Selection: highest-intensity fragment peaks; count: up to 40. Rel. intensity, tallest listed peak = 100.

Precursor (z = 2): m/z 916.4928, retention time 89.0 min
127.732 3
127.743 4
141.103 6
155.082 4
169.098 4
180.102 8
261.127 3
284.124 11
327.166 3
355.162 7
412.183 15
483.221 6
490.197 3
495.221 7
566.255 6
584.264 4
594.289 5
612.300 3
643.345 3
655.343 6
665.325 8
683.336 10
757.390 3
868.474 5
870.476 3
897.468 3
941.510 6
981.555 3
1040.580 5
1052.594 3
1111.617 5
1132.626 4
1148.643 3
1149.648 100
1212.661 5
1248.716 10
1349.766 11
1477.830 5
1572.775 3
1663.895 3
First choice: APGEQTVPALNLQNAFR[Label:13C(6)]
Confidence in the match: 99%
Runners-up: none close
Error: +1.5 ppm | Cleavages seen: 8 of 16 | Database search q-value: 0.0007 | Protein: FACT complex subunit SPT16 (SUPT16H, Q9Y5B9) | Protein's organism: Homo sapiens
Fragment annotation:
127.732 3 unknown
127.743 4 unknown
141.103 6 a2
155.082 4 int. PG
169.098 4 b2
180.102 8 unknown
261.127 3 unknown
284.124 11 int. PGE
327.166 3 a4
355.162 7 b4
412.183 15 int. PGEQ
483.221 6 b5
490.197 3 unknown
495.221 7 unknown
566.255 6 b6-H2O
584.264 4 b6
594.289 5 unknown
612.300 3 int. PGEQTV
643.345 3 unknown
655.343 6 a7
665.325 8 b7-H2O
683.336 10 b7
757.390 3 unknown
868.474 5 y7
870.476 3 unknown
897.468 3 unknown
941.510 6 unknown
981.555 3 y8
1040.580 5 unknown
1052.594 3 y9
1111.617 5 unknown
1132.626 4 y10-NH3
1148.643 3 unknown
1149.648 100 y10
1212.661 5 unknown
1248.716 10 y11
1349.766 11 y12
1477.830 5 y13
1572.775 3 unknown
1663.895 3 y15

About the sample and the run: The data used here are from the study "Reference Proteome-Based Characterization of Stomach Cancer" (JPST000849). Sample from Homo sapiens. The proteins were cleaved with trypsin. Acquired on Q Exactive with HCD.